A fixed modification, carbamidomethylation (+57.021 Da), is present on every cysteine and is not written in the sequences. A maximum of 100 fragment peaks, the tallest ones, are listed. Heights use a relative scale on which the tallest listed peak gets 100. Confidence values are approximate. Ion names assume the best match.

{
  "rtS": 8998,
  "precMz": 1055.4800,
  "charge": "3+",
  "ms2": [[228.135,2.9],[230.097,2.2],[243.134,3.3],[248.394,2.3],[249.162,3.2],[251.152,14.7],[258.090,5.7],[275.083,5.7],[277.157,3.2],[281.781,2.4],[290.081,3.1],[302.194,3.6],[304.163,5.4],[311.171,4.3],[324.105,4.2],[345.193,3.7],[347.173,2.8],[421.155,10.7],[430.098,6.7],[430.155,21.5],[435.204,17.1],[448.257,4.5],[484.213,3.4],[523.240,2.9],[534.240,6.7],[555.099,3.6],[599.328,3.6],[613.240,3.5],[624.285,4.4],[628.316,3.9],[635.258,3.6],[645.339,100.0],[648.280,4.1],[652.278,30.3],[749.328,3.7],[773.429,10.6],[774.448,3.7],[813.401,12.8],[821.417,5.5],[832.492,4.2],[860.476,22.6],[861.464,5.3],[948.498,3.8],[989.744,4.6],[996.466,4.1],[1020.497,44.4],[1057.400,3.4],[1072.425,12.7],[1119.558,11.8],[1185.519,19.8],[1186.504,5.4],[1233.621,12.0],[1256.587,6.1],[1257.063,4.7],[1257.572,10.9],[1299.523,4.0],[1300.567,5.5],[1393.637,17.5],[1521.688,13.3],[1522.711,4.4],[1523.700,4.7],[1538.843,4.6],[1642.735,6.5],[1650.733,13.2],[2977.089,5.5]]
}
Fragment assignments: {"y2+ +ER": 304.163, "y3+ +M": 435.204, "y5+ +PI": 645.339, "y6+ +K": 773.429, "y7+ +S": 860.476, "y8+ +C": 1020.497, "y9+ +V": 1119.558, "y10+ +N": 1233.621, "y11+ +C": 1393.637, "y12+ +Q": 1521.688, "y13+ +E": 1650.733, "y20++": 1256.587, "b4+": 523.240, "b5+ +E": 652.278, "b6+ +P": 749.328, "b8+ +CY": 1072.425, "b9+ +I": 1185.519, "b13+": 1642.735, "y5-NH3+": 628.316, "b3-H2O+": 345.193, "b5-NH3+": 635.258, "a5+": 624.285, "int. IN": 228.135, "int. PC-CO": 230.097, "int. LE": 243.134, "int. YI-CO": 249.162, "int. PC": 258.090, "int. CN": 275.083, "int. YI": 277.157, "int. CE": 290.081, "int. PCY": 421.155, "int. PCYI": 534.240, "int. PCYIN": 648.280}
Proposed peptide: KAYCEPCYINTLEQCNVCSKPIMER with an M+1 precursor, 0.90
Calculated mass: 3162.4065 Da | Share of listed intensity explained: 70% | Cleavages seen: 16 of 24 | From protein: Lipoma-preferred partner (LPP, Q93052) | Taxon: Homo sapiens | Measured neutral mass: 3163.418 Da (M+1 peak) | Residues the ladder does not order: K1-C4, C7-Y8, N10-L12, P21-I22, E24-R25

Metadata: The sample analysed here came from Homo sapiens. The sample: material: eutopic endometrial stromal cells; method: SILAC spike-in standard, Q Exactive LC-MS/MS. The proteins were cleaved with trypsin. These are HCD spectra.